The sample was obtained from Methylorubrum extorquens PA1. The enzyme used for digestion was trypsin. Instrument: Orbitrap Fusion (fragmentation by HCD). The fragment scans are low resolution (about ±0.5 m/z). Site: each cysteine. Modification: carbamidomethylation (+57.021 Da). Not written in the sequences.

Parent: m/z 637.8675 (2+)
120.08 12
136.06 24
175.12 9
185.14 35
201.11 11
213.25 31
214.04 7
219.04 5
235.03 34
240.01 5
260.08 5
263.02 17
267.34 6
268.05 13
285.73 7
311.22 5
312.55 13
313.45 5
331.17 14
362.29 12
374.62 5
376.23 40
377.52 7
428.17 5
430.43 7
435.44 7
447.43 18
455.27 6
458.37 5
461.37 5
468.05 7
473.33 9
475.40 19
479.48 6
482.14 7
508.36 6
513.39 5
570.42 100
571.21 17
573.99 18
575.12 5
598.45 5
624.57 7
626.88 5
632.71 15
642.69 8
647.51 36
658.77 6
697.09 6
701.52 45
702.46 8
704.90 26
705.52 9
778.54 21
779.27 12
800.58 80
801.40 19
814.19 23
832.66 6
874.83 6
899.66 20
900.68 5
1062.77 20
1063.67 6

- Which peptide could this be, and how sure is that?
    LVYVVMPGGIAR (99%)

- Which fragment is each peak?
  570.42 = y_6, 800.58 = y_8, 701.52 = y_7, 376.23 = b_3, 185.14 = a_2, 213.25 = b_2, 136.06 = Imm-Y, 899.66 = y_9, 1062.77 = y_10, 801.40 = y_8+i, 475.40 = b_4, 447.43 = a_4, 473.33 = y_5, 705.52 = b_6, 175.12 = y_1, 702.46 = y_7+i, 285.73 = y_6^2, 1063.67 = y_10+i, 455.27 = y_5-H2O, 900.68 = y_9+i